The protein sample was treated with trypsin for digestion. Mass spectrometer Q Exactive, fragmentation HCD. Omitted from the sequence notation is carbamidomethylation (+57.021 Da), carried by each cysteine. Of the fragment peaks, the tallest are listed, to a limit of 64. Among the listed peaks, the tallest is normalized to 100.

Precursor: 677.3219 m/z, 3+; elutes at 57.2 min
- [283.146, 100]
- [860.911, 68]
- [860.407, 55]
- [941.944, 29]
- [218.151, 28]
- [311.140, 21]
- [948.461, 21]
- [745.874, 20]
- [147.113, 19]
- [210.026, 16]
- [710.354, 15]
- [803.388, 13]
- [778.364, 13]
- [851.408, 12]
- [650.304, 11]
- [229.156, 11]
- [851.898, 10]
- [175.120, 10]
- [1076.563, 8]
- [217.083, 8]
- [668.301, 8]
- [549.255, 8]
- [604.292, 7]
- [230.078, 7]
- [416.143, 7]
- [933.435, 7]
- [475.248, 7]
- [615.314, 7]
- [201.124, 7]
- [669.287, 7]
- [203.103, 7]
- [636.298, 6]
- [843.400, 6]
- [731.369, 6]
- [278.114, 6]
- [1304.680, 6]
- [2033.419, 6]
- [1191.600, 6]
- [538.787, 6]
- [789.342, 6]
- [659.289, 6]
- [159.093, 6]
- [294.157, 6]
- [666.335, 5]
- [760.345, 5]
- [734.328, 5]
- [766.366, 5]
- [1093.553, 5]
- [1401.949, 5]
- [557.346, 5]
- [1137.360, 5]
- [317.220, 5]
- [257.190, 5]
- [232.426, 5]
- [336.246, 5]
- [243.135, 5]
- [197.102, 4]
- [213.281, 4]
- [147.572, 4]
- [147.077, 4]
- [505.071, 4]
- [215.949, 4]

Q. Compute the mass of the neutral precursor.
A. With 1.00728 as the proton mass, (m/z − 1.00728) × 3 = 2028.944 Da.

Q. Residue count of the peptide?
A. 18 amino acid residues.

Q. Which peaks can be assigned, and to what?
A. 147.113 (y1), 218.151 (y2), 549.255 (y5), 650.304 (y6), 778.364 (y7), 948.461 (y9), 1076.563 (y10), 538.787 (y10++), 1191.600 (y11), 1304.680 (y12), 710.354 (y13++), 745.874 (y14++), 803.388 (y15++), 860.407 (y16++), 941.944 (y17++), 311.140 (b2), 201.124 (y2-NH3), 760.345 (y7-H2O), 851.408 (y16-H2O++), 851.898 (y16-NH3++), 933.435 (y17-NH3++), 283.146 (a2), 217.083 (int(SE)), 230.078 (int(ND)), 278.114 (int(YN)), 416.143 (int(NDAD)), 860.911 (y16++ isotope)

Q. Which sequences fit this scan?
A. FYNDADLDKGIQTSEDAK
Match confidence: very strong, 99%

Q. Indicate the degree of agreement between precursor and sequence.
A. Against the calculated m/z of 677.3165, the error is +8.0 ppm.

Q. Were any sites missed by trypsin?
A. 1: after K9.

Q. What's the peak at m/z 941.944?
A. That's y17++ at m/z 941.944, in other words the last 17 residues (YNDADLDKGIQTSEDAK), charge 2+.